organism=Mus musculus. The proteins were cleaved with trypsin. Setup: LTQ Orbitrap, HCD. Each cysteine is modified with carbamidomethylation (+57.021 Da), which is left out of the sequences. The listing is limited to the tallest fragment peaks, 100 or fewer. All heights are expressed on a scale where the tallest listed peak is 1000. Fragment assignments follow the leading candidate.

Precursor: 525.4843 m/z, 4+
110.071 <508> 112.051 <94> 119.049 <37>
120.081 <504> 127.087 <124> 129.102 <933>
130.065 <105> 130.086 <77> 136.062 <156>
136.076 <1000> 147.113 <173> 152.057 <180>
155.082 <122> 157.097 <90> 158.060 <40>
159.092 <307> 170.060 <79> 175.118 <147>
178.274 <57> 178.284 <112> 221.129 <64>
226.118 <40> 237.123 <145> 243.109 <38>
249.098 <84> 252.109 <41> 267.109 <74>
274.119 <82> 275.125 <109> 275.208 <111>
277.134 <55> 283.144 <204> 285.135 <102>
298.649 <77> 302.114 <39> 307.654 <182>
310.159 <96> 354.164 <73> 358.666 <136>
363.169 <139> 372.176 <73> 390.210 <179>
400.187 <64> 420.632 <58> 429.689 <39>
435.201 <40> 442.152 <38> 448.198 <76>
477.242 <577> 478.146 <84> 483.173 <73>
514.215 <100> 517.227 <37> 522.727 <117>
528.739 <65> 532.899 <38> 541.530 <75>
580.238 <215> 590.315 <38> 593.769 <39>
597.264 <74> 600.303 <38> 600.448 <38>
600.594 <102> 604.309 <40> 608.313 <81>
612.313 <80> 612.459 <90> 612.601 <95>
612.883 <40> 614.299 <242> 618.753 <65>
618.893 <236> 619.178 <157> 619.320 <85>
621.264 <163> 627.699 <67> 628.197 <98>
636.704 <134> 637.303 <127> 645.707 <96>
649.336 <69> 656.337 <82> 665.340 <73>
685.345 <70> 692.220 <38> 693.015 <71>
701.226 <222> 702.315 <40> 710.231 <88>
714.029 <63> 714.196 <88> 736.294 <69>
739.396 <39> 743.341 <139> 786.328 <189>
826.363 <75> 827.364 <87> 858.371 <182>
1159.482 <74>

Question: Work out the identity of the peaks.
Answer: 136.076 immonium Y | 477.242 y5 | 110.071 immonium H | 120.081 immonium F | 159.092 immonium W | 614.299 y6 | 580.238 y10^2 | 283.144 a2 | 307.654 y6^2 | 858.371 y8 | 390.210 y4 | 175.118 y1 | 743.341 y7 | 363.169 y7-18^2 | 522.727 y9^2 | 275.125 internal-HH | 285.135 internal-FH | 514.215 y9-17^2 | 827.364 b6 | 249.098 internal-EH-18 | 274.119 internal-DW-28 | 298.649 y6-18^2 | 448.198 b3 | 826.363 y14^2 | 1159.482 y10 | 267.109 internal-EH | 372.176 y7^2 | 252.109 internal-HN | 429.689 y8^2 | 302.114 internal-DW | 243.109 internal-NQ | 517.227 internal-HHNQ

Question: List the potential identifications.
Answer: YFHHNQLDWDEHSSAGR
How sure: near certain
Other contenders: n/a

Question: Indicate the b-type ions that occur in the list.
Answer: b3 and b6.

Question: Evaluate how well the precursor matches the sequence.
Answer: The deviation from the calculated m/z of 525.4833 is +1.9 ppm.